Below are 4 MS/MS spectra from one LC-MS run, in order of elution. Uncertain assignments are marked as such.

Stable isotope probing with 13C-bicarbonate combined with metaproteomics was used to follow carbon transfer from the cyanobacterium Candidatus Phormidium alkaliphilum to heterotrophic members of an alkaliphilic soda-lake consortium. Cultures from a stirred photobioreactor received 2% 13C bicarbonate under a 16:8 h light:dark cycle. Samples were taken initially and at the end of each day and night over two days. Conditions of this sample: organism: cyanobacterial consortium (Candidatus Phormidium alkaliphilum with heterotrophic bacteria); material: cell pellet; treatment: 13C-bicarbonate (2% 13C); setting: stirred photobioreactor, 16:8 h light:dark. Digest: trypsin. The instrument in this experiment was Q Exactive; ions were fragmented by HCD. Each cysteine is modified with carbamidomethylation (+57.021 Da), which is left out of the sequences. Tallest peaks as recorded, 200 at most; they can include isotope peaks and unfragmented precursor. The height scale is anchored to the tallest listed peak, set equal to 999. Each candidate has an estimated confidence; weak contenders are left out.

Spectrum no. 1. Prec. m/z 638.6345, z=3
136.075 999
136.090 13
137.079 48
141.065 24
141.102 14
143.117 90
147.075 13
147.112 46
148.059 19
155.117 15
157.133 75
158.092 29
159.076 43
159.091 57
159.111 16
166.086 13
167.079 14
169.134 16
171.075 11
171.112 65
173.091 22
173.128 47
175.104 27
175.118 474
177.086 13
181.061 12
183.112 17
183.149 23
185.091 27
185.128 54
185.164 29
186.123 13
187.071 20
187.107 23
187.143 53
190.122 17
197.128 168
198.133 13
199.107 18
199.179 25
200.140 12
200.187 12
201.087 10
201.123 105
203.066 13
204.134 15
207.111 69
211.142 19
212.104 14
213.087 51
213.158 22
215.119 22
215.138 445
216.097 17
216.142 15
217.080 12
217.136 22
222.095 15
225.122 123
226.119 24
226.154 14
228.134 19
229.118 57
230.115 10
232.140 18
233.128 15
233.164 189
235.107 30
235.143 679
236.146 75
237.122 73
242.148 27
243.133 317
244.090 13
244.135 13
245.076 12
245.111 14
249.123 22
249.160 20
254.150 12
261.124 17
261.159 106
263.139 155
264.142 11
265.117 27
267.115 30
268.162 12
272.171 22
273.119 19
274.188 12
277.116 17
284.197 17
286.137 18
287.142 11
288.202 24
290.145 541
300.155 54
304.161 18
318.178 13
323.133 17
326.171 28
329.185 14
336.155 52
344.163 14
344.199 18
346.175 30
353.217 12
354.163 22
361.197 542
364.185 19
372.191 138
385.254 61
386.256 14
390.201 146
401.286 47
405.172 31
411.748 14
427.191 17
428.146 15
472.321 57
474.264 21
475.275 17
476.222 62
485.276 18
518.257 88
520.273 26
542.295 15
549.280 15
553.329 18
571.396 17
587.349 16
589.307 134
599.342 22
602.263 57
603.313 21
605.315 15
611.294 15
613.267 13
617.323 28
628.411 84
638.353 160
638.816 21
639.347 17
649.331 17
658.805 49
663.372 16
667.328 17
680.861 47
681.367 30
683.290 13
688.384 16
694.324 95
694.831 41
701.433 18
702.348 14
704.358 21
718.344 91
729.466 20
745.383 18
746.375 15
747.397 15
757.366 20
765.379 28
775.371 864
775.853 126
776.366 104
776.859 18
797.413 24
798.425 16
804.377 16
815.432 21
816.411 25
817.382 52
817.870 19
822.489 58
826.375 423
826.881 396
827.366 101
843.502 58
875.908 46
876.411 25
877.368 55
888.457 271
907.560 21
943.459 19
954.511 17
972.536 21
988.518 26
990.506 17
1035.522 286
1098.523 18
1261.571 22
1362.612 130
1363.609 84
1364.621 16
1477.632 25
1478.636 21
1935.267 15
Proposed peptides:
- YVTYAIFSGDASVLDDR plus a sodium ion in place of a proton (+21.982 Da), site not determined [90%]
Fragment annotation: y_1 = 175.118, y_2 = 290.145, y_3 = 405.172, y_4 = 518.257, y_5 = 617.323, y_6 = 704.358, y_11^2 = 602.263, y_12^2 = 658.805, y_13^2 = 694.324, y_14^2 = 775.853, y_15^2 = 826.375, y_16^2 = 875.908, b_2 = 263.139, b_3 = 364.185, y_1-NH3 = 158.092, y_2-NH3 = 273.119, y_6-NH3^2 = 344.163, y_15-H2O^2 = 817.382, y_15-NH3^2 = 817.870, b_3-H2O = 346.175, a_2 = 235.143, int(TYA) = 336.155, imm Y = 136.075, imm Y M+1 = 137.079, a_2 M+1 = 236.146, b_2 M+1 = 264.142, y_13^2 M+1 = 694.831, y_15^2 M+1 = 826.881, y_16^2 M+1 = 876.411

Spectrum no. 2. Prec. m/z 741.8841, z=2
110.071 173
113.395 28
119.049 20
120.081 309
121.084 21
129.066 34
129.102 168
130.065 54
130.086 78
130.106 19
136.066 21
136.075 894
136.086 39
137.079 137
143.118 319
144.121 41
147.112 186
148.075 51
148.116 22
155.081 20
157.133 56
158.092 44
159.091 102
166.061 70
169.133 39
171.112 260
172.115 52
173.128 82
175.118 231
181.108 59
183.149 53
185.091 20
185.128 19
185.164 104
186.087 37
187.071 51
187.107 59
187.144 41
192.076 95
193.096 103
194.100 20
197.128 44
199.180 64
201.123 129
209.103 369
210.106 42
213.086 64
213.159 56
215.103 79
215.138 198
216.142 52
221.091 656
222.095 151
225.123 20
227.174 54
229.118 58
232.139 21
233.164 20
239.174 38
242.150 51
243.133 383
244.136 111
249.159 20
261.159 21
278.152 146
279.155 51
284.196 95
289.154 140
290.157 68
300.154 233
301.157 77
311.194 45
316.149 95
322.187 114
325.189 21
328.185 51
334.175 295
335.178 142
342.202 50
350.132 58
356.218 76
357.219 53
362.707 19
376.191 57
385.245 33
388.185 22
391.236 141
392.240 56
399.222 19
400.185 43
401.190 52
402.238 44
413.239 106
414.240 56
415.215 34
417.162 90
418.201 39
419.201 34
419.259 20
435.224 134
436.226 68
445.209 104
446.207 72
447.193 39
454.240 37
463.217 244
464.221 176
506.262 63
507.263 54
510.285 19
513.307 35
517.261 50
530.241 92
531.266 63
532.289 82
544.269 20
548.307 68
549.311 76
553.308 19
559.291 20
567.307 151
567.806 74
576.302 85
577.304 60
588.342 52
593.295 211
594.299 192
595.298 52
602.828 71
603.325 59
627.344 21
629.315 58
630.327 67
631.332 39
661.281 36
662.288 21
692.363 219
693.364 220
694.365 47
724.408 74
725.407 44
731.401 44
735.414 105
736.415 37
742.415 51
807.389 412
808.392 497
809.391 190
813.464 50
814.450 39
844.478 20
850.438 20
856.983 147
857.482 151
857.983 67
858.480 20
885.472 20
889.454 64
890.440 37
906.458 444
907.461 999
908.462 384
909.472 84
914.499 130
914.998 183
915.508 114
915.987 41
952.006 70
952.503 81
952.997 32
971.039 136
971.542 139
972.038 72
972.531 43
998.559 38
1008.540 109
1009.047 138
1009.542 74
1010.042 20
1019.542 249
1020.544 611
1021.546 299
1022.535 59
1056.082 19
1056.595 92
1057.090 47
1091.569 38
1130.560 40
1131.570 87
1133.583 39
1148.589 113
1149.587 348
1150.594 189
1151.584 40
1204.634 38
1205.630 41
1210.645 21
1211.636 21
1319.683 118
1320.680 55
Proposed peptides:
- YGLELVDVSDLMK picked at isotope +1 [99%]
Fragment annotation: y_1 = 147.112, y_2 = 278.152, y_3 = 391.236, y_4 = 506.262, y_5 = 593.295, y_6 = 692.363, y_7 = 807.389, y_8 = 906.458, y_9 = 1019.542, y_10 = 1148.589, b_2 = 221.091, b_3 = 334.175, b_4 = 463.217, b_5 = 576.302, y_1-H2O = 129.102, y_1-NH3 = 130.086, b_4-H2O = 445.209, a_2 = 193.096, a_4 = 435.224, a_5 = 548.307, int(GLE) = 300.154, int(SDL) = 316.149, int(LVD) = 328.185, int(ELV) = 342.202, int(LEL) = 356.218, int(GLEL) = 413.239, int(VSDL) = 415.215, int(DVSD) = 417.162, int(SDLM) = 447.193, imm Y = 136.075, y_1-H2O M+1 = 130.106, imm Y M+1 = 137.079, y_1 M+1 = 148.116, a_2 M+1 = 194.100, b_2 M+1 = 222.095, y_2 M+1 = 279.155, int(GLE) M+1 = 301.157, b_3 M+1 = 335.178, y_3 M+1 = 392.240, int(GLEL) M+1 = 414.240, a_4 M+1 = 436.226, y_4 M+1 = 507.263, a_5 M+1 = 549.311, b_5 M+1 = 577.304, y_5 M+1 = 594.299, y_5 M+2 = 595.298, y_6 M+1 = 693.364, y_6 M+2 = 694.365, y_7 M+1 = 808.392, y_7 M+2 = 809.391, y_8 M+1 = 907.461, y_8 M+2 = 908.462, y_8 M+3 = 909.472, y_9 M+1 = 1020.544, y_9 M+2 = 1021.546, y_10 M+1 = 1149.587, y_10 M+2 = 1150.594

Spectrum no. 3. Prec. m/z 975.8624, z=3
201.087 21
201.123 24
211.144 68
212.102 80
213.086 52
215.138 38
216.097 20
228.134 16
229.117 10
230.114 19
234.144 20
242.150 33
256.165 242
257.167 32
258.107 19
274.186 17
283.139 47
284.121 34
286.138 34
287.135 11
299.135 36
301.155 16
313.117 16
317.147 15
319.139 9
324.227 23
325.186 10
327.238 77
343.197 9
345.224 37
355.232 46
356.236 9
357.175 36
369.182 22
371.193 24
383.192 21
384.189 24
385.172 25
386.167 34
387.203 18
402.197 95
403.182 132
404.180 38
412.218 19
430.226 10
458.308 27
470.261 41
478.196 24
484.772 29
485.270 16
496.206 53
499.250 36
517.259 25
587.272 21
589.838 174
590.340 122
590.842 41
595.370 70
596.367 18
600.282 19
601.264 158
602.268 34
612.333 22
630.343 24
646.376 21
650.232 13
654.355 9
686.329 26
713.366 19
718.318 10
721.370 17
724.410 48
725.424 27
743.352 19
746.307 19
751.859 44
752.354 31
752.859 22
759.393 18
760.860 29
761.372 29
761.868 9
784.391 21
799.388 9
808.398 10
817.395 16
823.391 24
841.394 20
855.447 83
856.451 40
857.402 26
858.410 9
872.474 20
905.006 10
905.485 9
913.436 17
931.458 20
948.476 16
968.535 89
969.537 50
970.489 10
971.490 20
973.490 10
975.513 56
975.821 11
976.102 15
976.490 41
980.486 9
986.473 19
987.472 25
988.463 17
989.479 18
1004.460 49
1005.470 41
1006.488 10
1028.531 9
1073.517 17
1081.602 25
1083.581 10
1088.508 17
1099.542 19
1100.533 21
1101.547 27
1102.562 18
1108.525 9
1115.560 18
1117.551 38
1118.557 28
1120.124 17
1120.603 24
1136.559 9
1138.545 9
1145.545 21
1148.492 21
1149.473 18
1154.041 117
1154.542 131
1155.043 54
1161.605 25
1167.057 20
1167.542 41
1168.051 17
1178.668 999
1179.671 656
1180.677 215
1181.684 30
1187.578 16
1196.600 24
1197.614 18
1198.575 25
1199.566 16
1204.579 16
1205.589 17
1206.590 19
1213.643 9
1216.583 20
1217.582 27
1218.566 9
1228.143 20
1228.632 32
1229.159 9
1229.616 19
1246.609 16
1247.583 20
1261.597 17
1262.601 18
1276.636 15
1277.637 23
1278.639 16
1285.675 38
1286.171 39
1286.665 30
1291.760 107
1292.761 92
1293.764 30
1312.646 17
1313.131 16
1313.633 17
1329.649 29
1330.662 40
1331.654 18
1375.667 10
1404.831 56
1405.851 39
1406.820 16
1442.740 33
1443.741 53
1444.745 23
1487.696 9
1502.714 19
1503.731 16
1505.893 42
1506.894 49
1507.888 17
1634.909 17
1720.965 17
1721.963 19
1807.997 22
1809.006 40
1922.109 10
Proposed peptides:
- IAAVDSEGNFLSSQVLIPILMEHLAVR picked at isotope +3 [65%]
- IAAVDSEGNFLSSQ[Deamidated]VLIPILMEHLAVR picked at isotope +2 [35%]
Fragment annotation (first sequence): y_2 = 274.186, y_3 = 345.224, y_4 = 458.308, y_5 = 595.370, y_6 = 724.410, y_7 = 855.447, y_8 = 968.535, y_8^2 = 484.772, y_9 = 1081.602, y_10 = 1178.668, y_10^2 = 589.838, y_11 = 1291.760, y_11^2 = 646.376, y_12 = 1404.831, b_3 = 256.165, b_4 = 355.232, b_5 = 470.261, b_7 = 686.329, b_8 = 743.352, b_9 = 857.402, b_10 = 1004.460, b_11 = 1117.551, b_12 = 1204.579, b_10-H2O = 986.473, b_11-H2O = 1099.542, b_11-NH3 = 1100.533, b_12-NH3 = 1187.578, a_4 = 327.238, int(LS) = 201.123, int(IP) = 211.144, int(SQ) = 216.097, int(QV) = 228.134, int(AAV) = 242.150, int(AVD) = 286.138, int(GNF) = 319.139, int(LIP) = 324.227, int(AAVD) = 357.175, int(SSQV) = 402.197, int(PILMEH) = 721.370, b_3 M+1 = 257.167, b_4 M+1 = 356.236, y_8^2 M+1 = 485.270, y_10^2 M+1 = 590.340, y_10^2 M+2 = 590.842, y_7 M+1 = 856.451, b_9 M+1 = 858.410, y_8 M+1 = 969.537, b_10-H2O M+1 = 987.472, b_10 M+1 = 1005.470, b_11 M+1 = 1118.557, y_10 M+1 = 1179.671, y_10 M+2 = 1180.677, y_10 M+3 = 1181.684, b_12 M+1 = 1205.589, b_12 M+2 = 1206.590, y_11 M+1 = 1292.761, y_11 M+2 = 1293.764

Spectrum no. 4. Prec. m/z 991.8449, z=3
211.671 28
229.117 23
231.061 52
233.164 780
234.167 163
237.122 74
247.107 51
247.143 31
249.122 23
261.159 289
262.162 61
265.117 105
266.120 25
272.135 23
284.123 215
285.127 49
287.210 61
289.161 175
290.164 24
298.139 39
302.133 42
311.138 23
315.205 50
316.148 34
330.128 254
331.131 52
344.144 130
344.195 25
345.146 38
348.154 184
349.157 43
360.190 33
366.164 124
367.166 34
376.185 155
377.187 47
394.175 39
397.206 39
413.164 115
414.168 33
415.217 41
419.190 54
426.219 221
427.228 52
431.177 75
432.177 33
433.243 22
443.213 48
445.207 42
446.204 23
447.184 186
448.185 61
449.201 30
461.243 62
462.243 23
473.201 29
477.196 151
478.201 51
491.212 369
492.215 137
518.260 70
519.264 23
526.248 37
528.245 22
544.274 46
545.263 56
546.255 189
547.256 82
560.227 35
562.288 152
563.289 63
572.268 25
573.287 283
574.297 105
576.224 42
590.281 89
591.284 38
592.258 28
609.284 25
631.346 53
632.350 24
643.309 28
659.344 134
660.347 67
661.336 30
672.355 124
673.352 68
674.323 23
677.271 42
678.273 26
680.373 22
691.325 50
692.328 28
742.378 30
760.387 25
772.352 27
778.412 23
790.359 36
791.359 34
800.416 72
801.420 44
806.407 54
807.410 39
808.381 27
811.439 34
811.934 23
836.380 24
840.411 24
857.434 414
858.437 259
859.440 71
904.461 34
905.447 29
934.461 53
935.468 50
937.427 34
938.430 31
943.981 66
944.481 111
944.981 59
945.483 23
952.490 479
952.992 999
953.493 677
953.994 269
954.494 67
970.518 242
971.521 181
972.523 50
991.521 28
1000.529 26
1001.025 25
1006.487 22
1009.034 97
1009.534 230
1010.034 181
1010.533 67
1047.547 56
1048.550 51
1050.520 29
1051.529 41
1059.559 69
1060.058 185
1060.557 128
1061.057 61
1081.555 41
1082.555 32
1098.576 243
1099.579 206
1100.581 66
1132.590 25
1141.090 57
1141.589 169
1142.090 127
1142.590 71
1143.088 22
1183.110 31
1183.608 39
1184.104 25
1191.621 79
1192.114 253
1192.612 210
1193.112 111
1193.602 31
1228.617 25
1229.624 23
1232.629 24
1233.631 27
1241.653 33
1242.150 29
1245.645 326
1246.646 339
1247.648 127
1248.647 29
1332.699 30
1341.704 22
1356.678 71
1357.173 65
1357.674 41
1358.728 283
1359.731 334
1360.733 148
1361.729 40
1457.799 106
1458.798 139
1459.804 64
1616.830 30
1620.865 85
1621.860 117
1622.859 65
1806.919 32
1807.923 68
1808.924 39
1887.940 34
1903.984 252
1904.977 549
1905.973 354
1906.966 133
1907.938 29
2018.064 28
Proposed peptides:
- FIDN[Deamidated]VTYTLPGEYVLFQLGQVFHNR picked at isotope +2 [90%]
Fragment annotation: y_2 = 289.161, y_3 = 426.219, y_4 = 573.287, y_5 = 672.355, y_6 = 800.416, y_7 = 857.434, y_8 = 970.518, y_9 = 1098.576, y_10 = 1245.645, y_11 = 1358.728, y_12 = 1457.799, y_13 = 1620.865, y_15 = 1806.919, y_16 = 1903.984, y_16^2 = 952.490, y_17^2 = 1009.034, y_18^2 = 1059.559, y_19^2 = 1141.090, y_20^2 = 1191.621, b_2 = 261.159, b_3 = 376.185, b_4 = 491.212, b_5 = 590.281, b_6 = 691.325, y_2-NH3 = 272.135, y_7-NH3 = 840.411, y_9-NH3 = 1081.555, y_10-NH3 = 1228.617, y_11-NH3 = 1341.704, y_16-NH3^2 = 943.981, y_17-NH3^2 = 1000.529, y_21-NH3^2 = 1232.629, b_4-H2O = 473.201, b_5-H2O = 572.268, b_7-H2O = 836.380, b_8-H2O = 937.427, b_9-H2O = 1050.520, a_2 = 233.164, a_5 = 562.288, int(ID) = 229.117, int(DN[Deamidated]) = 231.061, int(TY-CO) = 237.122, int(TY-H2O) = 247.107, int(VF) = 247.143, int(TY) = 265.117, int(PGE) = 284.123, int(N[Deamidated]VT-H2O) = 298.139, int(N[Deamidated]VT) = 316.148, int(DN[Deamidated]V) = 330.128, int(IDN[Deamidated]) = 344.144, int(TYT-H2O) = 348.154, int(TYT) = 366.164, int(LPGE) = 397.206, int(QLGQ) = 427.228, int(DN[Deamidated]VT) = 431.177, int(IDN[Deamidated]V) = 443.213, int(PGEY) = 447.184, int(GEYV) = 449.201, int(PGEYV) = 546.255, a_2 M+1 = 234.167, b_2 M+1 = 262.162, int(TY) M+1 = 266.120, int(PGE) M+1 = 285.127, y_2 M+1 = 290.164, int(DN[Deamidated]V) M+1 = 331.131, int(IDN[Deamidated]) M+1 = 345.146, int(TYT-H2O) M+1 = 349.157, int(TYT) M+1 = 367.166, b_3 M+1 = 377.187, int(DN[Deamidated]VT) M+1 = 432.177, int(PGEY) M+1 = 448.185, b_4 M+1 = 492.215, int(PGEYV) M+1 = 547.256, a_5 M+1 = 563.289, b_5 M+1 = 591.284, b_6 M+1 = 692.328, y_6 M+1 = 801.420, y_7 M+1 = 858.437, y_7 M+2 = 859.440, b_8-H2O M+1 = 938.430, y_16-NH3^2 M+1 = 944.481, y_16-NH3^2 M+2 = 944.981, y_16-NH3^2 M+3 = 945.483, y_16^2 M+1 = 952.992, y_16^2 M+2 = 953.493, y_16^2 M+3 = 953.994, y_8 M+1 = 971.521, y_8 M+2 = 972.523, y_17-NH3^2 M+1 = 1001.025, y_17^2 M+1 = 1009.534, y_17^2 M+2 = 1010.034, y_17^2 M+3 = 1010.533, b_9-H2O M+1 = 1051.529, y_18^2 M+1 = 1060.058, y_18^2 M+2 = 1060.557, y_18^2 M+3 = 1061.057, y_9-NH3 M+1 = 1082.555, y_9 M+1 = 1099.579, y_9 M+2 = 1100.581, y_19^2 M+1 = 1141.589, y_19^2 M+2 = 1142.090, y_19^2 M+3 = 1142.590, y_20^2 M+1 = 1192.114, y_20^2 M+2 = 1192.612, y_20^2 M+3 = 1193.112, y_10-NH3 M+1 = 1229.624, y_10 M+1 = 1246.646, y_10 M+2 = 1247.648, y_10 M+3 = 1248.647, y_11 M+1 = 1359.731, y_11 M+2 = 1360.733, y_11 M+3 = 1361.729, y_12 M+1 = 1458.798, y_12 M+2 = 1459.804, y_13 M+1 = 1621.860, y_13 M+2 = 1622.859, y_15 M+1 = 1807.923, y_15 M+2 = 1808.924, y_16 M+1 = 1904.977, y_16 M+2 = 1905.973, y_16 M+3 = 1906.966